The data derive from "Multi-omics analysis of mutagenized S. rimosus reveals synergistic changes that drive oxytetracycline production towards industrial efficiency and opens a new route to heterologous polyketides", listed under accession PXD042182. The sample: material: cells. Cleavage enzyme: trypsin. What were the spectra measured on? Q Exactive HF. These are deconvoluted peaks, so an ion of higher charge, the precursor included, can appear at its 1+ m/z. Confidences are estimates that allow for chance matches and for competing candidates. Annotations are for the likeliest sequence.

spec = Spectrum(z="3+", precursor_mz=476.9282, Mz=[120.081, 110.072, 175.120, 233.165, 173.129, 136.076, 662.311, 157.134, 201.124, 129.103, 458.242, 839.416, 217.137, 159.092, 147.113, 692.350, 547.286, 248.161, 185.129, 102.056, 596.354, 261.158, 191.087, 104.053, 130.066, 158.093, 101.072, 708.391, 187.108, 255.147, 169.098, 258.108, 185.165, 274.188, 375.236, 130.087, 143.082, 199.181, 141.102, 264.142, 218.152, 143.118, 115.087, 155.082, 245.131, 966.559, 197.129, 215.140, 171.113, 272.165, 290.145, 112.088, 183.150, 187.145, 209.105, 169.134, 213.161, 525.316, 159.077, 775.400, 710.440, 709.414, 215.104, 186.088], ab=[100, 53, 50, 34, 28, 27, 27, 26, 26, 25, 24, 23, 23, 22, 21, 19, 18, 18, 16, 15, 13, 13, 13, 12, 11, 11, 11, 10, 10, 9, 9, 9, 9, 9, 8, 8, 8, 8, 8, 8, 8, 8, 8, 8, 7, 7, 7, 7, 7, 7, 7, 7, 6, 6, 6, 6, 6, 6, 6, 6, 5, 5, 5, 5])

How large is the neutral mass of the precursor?
Result 1427.763 Da; calc: (m/z − 1.00728) × 3.

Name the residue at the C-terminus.
Arginine (R)

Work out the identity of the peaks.
- 175.120: y1
- 274.188: y2
- 375.236: y3
- 547.286: y5
- 662.311: y6
- 775.400: y7
- 185.129: b2
- 158.093: y1-NH3
- 157.134: a2
- 102.056: imm E
- 112.088: imm R-NH3

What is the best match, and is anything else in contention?
AILAGEVLDGDTVR, very strong

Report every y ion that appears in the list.
y1, y2, y3, y5, y6 and y7.

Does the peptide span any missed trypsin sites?
The peptide contains none.

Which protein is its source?
Chaperone protein ClpB (clpB, A0ABY3Z426), residues 850 to 863.